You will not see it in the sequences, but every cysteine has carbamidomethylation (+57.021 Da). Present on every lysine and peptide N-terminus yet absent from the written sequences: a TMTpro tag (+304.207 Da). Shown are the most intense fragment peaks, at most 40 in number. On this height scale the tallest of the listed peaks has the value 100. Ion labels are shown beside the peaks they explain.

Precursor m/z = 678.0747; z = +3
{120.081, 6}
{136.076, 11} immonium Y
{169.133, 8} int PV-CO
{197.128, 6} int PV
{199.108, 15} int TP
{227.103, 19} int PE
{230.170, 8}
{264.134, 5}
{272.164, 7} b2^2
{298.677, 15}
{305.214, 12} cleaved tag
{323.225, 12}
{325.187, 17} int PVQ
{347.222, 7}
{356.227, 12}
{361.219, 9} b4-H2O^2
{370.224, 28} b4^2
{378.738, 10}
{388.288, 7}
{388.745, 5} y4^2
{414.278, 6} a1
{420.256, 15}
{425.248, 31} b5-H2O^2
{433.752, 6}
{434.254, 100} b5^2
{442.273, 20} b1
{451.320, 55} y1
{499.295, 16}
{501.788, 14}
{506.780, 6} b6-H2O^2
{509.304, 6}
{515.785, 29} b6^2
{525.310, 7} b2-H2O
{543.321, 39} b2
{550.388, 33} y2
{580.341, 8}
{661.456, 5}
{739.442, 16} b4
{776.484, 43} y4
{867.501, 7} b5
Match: HTPVQYLLPEVK (prob. 0.99)
Theoretical neutral mass: 2031.2014 Da
Mass error: +0.4 ppm
Order not shown by the fragments: P3-V4, P9-E10

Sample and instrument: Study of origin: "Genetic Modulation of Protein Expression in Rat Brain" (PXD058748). Sample: Rattus norvegicus. The sample: material: whole brain. Cleaved with trypsin. Mass spectrometer: Orbitrap Fusion. Fragmentation method: HCD.